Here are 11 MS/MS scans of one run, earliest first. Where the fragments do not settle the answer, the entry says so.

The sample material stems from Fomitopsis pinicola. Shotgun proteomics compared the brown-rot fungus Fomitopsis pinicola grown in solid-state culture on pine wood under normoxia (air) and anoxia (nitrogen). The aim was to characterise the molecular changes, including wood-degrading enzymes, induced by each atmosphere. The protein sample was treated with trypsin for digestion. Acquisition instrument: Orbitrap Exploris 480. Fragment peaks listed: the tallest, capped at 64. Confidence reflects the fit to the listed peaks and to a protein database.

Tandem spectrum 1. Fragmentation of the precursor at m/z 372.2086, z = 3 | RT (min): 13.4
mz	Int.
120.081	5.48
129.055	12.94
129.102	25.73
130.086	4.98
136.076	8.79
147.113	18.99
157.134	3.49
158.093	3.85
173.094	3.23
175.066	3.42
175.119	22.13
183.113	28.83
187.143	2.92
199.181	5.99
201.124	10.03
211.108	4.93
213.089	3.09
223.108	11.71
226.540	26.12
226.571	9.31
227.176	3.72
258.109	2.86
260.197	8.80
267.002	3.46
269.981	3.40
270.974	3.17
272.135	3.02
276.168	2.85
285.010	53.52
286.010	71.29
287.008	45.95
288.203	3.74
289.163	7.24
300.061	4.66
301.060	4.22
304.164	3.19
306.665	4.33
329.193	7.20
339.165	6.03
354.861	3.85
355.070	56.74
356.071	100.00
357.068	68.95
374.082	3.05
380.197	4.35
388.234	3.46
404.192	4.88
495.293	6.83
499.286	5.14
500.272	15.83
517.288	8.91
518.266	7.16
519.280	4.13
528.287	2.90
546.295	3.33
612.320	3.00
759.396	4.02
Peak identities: none
Potential peptides: none found

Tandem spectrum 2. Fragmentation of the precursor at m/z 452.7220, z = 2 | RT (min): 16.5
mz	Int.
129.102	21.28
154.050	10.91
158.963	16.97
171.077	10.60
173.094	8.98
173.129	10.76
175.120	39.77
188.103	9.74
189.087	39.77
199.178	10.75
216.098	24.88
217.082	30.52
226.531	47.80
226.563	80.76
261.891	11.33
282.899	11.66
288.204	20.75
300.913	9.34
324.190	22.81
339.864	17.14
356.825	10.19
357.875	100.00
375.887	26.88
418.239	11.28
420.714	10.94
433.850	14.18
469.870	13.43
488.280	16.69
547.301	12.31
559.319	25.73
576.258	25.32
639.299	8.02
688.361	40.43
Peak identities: y(1)+ 175.120 | y(2)+ 288.204 | y(4)+ 488.280 | y(5)+ 559.319 | y(6)+ 688.361 | b(2)+ 217.082 | a(2)+ 189.087
Potential peptides:
1. SEEAEALR (fairly high)
Elemental formula: C36H61N11O16
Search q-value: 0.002

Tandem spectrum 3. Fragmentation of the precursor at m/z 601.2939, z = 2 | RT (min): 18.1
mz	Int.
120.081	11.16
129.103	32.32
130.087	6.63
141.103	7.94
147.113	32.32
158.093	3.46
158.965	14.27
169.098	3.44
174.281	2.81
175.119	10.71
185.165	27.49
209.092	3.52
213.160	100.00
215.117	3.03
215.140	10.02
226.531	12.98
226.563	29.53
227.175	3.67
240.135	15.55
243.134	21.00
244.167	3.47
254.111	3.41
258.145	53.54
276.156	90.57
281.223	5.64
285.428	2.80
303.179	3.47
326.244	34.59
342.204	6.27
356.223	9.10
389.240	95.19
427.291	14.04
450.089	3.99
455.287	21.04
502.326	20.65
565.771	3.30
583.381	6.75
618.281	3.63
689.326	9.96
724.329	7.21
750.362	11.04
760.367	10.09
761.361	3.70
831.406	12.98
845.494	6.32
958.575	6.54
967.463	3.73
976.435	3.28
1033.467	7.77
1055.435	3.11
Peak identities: y(1)+ 175.119 | y(5)+ 618.281 | y(6)+ 689.326 | y(7)+ 760.367 | y(8)+ 831.406 | b(2)+ 243.134 | y(1)-NH3+ 158.093 | a(2)+ 215.140
Potential peptides:
1. ELQAAAENAER (medium)

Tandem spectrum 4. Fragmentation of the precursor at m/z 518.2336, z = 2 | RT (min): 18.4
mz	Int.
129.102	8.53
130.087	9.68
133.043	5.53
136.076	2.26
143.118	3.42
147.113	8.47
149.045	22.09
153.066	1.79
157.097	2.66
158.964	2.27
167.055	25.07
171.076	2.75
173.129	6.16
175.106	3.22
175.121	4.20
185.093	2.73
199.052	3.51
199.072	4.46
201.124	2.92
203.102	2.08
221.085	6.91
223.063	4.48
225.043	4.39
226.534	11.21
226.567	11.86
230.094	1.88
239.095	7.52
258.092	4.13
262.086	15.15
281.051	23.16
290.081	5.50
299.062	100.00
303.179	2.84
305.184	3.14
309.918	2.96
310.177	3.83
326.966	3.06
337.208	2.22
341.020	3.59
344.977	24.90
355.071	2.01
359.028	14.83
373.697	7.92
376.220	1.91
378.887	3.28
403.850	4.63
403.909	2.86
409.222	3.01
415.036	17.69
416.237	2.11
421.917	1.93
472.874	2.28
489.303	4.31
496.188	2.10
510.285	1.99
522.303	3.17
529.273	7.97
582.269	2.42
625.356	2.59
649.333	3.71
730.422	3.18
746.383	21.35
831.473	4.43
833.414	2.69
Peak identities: none
Potential peptides: unassigned

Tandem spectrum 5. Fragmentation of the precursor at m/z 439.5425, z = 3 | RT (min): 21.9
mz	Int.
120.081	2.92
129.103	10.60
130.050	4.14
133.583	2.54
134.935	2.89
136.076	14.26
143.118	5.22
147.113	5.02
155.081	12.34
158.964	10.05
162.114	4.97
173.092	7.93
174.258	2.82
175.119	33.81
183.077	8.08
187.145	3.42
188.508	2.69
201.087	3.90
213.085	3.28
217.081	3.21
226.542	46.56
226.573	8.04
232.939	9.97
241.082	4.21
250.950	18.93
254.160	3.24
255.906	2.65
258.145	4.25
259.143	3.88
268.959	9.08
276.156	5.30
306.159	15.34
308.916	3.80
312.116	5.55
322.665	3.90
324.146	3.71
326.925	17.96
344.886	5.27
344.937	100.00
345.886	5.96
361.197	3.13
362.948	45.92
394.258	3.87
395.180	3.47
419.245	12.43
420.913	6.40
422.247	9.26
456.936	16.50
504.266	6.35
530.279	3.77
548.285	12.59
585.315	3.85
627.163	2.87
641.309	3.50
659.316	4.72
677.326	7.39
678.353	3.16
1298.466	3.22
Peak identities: none
Potential peptides: no confident match

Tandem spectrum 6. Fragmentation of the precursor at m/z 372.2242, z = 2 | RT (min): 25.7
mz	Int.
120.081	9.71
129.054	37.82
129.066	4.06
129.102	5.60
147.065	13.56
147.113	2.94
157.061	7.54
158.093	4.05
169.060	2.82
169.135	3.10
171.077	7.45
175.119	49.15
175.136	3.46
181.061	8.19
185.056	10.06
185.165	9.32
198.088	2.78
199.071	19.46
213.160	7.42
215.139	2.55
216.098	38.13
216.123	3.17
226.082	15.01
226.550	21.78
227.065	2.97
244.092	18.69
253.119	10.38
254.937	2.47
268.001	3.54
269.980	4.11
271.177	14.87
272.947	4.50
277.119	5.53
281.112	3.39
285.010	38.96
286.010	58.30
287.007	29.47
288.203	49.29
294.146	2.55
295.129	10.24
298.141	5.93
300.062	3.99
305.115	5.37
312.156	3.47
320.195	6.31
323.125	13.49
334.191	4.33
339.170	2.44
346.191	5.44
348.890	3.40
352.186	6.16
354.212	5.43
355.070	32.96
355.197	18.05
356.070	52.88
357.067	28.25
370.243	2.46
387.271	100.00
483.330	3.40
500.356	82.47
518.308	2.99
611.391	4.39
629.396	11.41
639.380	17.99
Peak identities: y(1)+ 175.119 | y(2)+ 288.203 | y(3)+ 387.271 | y(4)+ 500.356 | b(3)+ 244.092 | y(1)-NH3+ 158.093 | y(2)-NH3+ 271.177 | y(3)-NH3+ 370.243 | y(4)-NH3+ 483.330 | y(6)-NH3+ 611.391 | b(3)-H2O+ 226.082 | b(4)-H2O+ 339.170 | a(3)+ 216.098
Potential peptides:
1. DGALVLR (very low)

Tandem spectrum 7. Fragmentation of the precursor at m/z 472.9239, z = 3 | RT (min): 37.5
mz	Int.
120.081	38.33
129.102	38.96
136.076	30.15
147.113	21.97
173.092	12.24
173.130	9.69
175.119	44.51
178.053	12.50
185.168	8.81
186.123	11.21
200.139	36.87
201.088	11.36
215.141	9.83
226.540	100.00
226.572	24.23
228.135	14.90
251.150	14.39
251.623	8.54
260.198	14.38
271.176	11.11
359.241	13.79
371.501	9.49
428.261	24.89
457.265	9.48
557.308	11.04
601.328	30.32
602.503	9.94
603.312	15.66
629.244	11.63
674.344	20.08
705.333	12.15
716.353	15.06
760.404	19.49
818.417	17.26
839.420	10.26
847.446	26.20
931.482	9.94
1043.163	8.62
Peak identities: none
Potential peptides: not identified

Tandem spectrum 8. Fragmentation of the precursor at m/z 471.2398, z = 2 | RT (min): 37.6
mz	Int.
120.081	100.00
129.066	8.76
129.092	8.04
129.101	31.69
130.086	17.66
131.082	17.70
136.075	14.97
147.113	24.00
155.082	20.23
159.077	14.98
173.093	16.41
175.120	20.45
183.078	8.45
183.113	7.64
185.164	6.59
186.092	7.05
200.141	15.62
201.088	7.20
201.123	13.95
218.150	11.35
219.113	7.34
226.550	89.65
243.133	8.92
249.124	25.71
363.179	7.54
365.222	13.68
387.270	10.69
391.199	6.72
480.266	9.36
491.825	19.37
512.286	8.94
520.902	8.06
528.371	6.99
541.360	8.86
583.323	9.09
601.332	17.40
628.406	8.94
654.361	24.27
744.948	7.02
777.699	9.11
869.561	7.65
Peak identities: y(1)+ 147.113 | y(2)+ 218.150 | y(3)+ 365.222 | y(4)+ 512.286 | y(5)+ 583.323 | y(6)+ 654.361 | b(2)+ 159.077 | y(1)-H2O+ 129.101 | y(1)-NH3+ 130.086 | y(2)-H2O+ 200.141 | y(2)-NH3+ 201.123 | a(2)+ 131.082 | imm(F) 120.081
Potential peptides:
1. ASEAAFFAK (high)
Elemental formula: C44H64N10O13
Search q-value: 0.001

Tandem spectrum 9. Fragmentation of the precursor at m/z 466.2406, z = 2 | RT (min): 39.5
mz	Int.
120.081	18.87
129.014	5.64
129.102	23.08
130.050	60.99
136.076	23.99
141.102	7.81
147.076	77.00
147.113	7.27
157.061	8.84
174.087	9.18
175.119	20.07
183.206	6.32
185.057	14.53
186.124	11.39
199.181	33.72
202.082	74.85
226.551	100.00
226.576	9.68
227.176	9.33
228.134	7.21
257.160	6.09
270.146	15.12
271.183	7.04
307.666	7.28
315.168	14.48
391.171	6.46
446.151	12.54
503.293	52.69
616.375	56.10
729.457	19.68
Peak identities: none
Potential peptides: unassigned

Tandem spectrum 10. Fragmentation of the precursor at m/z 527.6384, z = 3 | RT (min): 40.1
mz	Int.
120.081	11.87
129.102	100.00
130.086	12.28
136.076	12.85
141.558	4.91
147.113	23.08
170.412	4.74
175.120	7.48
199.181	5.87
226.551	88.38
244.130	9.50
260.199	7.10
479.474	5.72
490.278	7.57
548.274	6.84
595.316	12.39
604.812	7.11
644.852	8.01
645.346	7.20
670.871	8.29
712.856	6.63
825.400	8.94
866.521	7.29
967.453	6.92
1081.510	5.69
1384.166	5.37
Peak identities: none
Potential peptides: none found

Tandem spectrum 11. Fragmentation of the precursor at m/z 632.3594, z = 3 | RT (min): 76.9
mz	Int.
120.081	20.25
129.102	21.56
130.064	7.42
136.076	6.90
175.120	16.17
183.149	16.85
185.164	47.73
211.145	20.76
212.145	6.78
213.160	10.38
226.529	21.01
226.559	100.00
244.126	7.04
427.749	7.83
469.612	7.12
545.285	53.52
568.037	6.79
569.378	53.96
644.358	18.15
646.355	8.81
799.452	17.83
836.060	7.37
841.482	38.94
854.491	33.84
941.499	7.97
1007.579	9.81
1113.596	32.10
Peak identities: y(1)+ 175.120 | y(4)+ 545.285 | y(5)+ 644.358 | y(7)+ 854.491 | y(7)++ 427.749 | b(7)+ 799.452
Potential peptides:
1. ITKDVELLEPLVPLC(cam)R (fairly high)
Elemental formula: C85H147N21O25S
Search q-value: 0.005